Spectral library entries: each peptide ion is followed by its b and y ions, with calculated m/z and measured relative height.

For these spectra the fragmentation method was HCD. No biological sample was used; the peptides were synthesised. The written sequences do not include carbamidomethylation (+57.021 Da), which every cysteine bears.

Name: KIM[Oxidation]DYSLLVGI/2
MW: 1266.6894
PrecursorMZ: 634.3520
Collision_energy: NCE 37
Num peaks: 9
132.102 49 y1
189.123 89 y2
288.192 24 y3
389.222 9 b3
504.249 12 b4
667.312 13 b5
754.344 43 b6
867.428 100 b7
980.512 43 b8

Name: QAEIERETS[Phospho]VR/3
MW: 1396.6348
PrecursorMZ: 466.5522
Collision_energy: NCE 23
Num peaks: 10
175.119 8 y1
200.103 13 b2
274.187 25 y2
329.146 3 b3
414.192 38 y6²⁺
441.186 8 y3
478.714 100 y7²⁺
535.255 66 y8²⁺
599.777 48 y9²⁺
635.295 17 y10²⁺

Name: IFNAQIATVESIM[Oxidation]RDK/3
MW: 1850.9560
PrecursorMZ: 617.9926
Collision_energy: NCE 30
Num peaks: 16
147.113 27 y1
261.160 27 b2
375.203 6 b3
565.276 5 y4
574.298 6 b5
583.298 6 y10²⁺
639.840 17 y11²⁺
703.869 24 y12²⁺
739.388 36 y13²⁺
765.392 21 y6
796.409 100 y14²⁺
869.943 48 y15²⁺
894.435 17 y7
993.503 14 y8
1094.551 11 y9
1165.588 24 y10

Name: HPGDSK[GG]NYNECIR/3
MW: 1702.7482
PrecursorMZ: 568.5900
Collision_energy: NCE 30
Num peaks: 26
175.119 18 y1
235.119 39 b2
288.203 7 y2
346.163 1 y5²⁺
368.672 4 b6²⁺
407.167 8 b4
425.694 4 b7²⁺
427.695 4 y6²⁺
448.234 32 y3
484.716 10 y7²⁺
494.199 7 b5
507.225 7 b8²⁺
564.247 3 b9²⁺
577.276 55 y4
605.785 3 y8²⁺
628.768 2 b10²⁺
649.301 3 y9²⁺
691.319 100 y5
706.815 3 y10²⁺
735.326 8 y11²⁺
736.337 14 b6
783.852 63 y12²⁺
850.380 7 b7
854.383 44 y6
968.425 31 y7
1013.444 2 b8

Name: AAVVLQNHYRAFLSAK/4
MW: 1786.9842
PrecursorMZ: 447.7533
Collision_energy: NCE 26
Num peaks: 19
143.081 18 b2
147.113 6 y1
218.150 2 y2
242.150 7 b3
305.182 3 y3
341.218 1 b4
364.870 1 y9³⁺
418.266 1 y4
445.570 1 y11³⁺
478.272 5 y8²⁺
483.265 38 y12³⁺
516.288 44 y13³⁺
546.801 7 y9²⁺
549.311 19 y14³⁺
572.990 4 y15³⁺
603.823 22 y10²⁺
667.852 46 y11²⁺
724.394 100 y12²⁺
773.928 36 y13²⁺

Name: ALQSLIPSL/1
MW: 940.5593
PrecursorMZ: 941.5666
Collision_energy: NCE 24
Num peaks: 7
313.187 5 b3
316.187 9 y3
400.219 3 b4
429.271 9 y4
513.303 58 b5
626.387 100 b6
723.440 2 b7

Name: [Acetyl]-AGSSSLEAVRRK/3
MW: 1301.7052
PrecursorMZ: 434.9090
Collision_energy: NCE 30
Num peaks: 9
171.076 5 b2
258.108 2 b3
315.214 4 y5²⁺
379.735 2 y6²⁺
436.277 4 y7²⁺
479.793 15 y8²⁺
523.309 35 y9²⁺
566.825 16 y10²⁺
595.336 100 y11²⁺

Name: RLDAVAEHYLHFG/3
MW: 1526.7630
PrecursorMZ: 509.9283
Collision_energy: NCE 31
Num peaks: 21
223.108 65 y2
360.167 24 y3
385.219 24 b3
387.190 38 y6²⁺
446.735 70 b8²⁺
451.711 5 y7²⁺
456.257 38 b4
473.251 11 y4
487.230 11 y8²⁺
528.267 100 b9²⁺
555.325 35 b5
584.809 84 b10²⁺
626.362 35 b6
636.314 24 y5
653.339 70 b11²⁺
755.405 59 b7
773.373 11 y6
892.464 8 b8
902.416 8 y7
973.453 8 y8
1168.611 19 b10

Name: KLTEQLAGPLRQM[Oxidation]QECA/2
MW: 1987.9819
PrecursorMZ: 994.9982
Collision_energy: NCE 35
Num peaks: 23
242.186 79 b2
250.086 100 y2
343.234 50 b3
379.128 12 y3
507.187 12 y4
600.335 47 b5
668.391 26 b12²⁺
713.419 79 b6
741.909 12 b13²⁺
784.456 76 b7
805.938 18 b14²⁺
841.478 35 b8
870.459 41 b15²⁺
938.382 26 y7
950.474 21 b16²⁺
1051.615 9 b10
1148.519 47 y9
1205.540 97 y10
1207.716 18 b11
1276.577 97 y11
1335.774 9 b12
1389.661 32 y12
1517.720 12 y13

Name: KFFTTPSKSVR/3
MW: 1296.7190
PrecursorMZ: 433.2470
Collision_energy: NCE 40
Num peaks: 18
175.119 35 y1
274.187 7 y2
276.171 4 b2
288.677 4 y5²⁺
337.203 38 y6²⁺
361.219 46 y3
387.727 7 y7²⁺
423.239 4 b3
438.251 1 y8²⁺
489.314 30 y4
511.785 2 y9²⁺
524.287 4 b4
576.346 62 y5
625.334 4 b5
673.399 100 y6
774.447 17 y7
875.495 30 y8
1022.563 4 y9

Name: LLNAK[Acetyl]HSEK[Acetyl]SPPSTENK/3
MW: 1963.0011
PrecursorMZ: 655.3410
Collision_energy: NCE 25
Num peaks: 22
147.113 2 y1
227.175 15 b2
261.156 1 y2
341.218 2 b3
386.695 44 y7²⁺
430.211 5 y8²⁺
468.251 2 b8²⁺
515.264 3 y9²⁺
553.304 12 b9²⁺
596.820 18 b10²⁺
623.302 1 y11²⁺
645.346 4 b11²⁺
675.331 14 y6
772.384 36 y7
776.884 8 y13²⁺
812.402 11 y14²⁺
859.416 14 y8
869.424 100 y15²⁺
925.966 14 y16²⁺
935.495 4 b8
1105.600 2 b9
1192.632 9 b10

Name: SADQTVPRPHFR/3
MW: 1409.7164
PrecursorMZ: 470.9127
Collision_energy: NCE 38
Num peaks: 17
159.076 54 b2
175.119 55 y1
274.103 10 b3
278.653 2 y4²⁺
322.187 6 y2
356.704 3 y5²⁺
405.230 68 y6²⁺
454.764 27 y7²⁺
459.246 2 y3
505.288 70 y8²⁺
556.299 45 y4
569.317 90 y9²⁺
618.810 6 b11²⁺
626.831 100 y10²⁺
662.349 18 y11²⁺
809.453 8 y6
908.521 1 y7

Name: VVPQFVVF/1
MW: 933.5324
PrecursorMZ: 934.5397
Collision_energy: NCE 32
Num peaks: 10
199.144 5 b2
265.155 13 y2
296.197 1 b3
364.223 2 y3
424.255 4 b4
511.292 4 y4
571.324 100 b5
670.392 29 b6
736.403 33 y6
769.461 2 b7

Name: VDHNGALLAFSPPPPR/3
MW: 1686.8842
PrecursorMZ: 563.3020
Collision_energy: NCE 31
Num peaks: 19
175.119 3 y1
233.642 7 y4²⁺
272.172 2 y2
282.169 33 y5²⁺
325.685 3 y6²⁺
369.224 8 y3
410.719 2 b8²⁺
446.238 3 b9²⁺
466.204 2 b4
466.277 29 y4
563.330 100 y5
594.263 7 b6
650.362 20 y6
707.347 18 b7
797.430 11 y7
820.431 14 b8
868.468 4 y8
891.468 22 b9
1038.537 3 b10